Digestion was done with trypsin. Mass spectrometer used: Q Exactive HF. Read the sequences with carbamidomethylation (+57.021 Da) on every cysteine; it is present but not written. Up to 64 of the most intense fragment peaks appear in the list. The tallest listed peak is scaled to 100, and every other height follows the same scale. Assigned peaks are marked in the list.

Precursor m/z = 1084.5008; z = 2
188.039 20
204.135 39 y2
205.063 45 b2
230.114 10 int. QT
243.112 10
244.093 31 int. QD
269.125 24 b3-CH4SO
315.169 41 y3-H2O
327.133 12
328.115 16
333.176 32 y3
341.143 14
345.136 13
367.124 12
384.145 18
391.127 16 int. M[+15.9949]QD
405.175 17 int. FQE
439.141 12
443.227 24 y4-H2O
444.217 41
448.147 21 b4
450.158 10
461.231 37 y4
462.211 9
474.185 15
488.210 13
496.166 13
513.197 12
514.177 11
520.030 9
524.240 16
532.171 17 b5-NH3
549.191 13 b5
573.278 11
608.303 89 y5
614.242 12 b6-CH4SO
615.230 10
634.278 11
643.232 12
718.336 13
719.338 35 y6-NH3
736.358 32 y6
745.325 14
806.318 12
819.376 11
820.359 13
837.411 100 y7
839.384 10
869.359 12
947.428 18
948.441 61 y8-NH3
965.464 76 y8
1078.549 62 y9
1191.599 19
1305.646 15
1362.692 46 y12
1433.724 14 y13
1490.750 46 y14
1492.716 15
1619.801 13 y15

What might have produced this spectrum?
GM[+15.9949]QDTEGAGNLIQTQFQEGK (confidence 0.99)

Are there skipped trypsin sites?
The peptide contains none.

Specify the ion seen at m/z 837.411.
At m/z 837.411: y7, corresponding to the last 7 residues (TQFQEGK), charge 1+.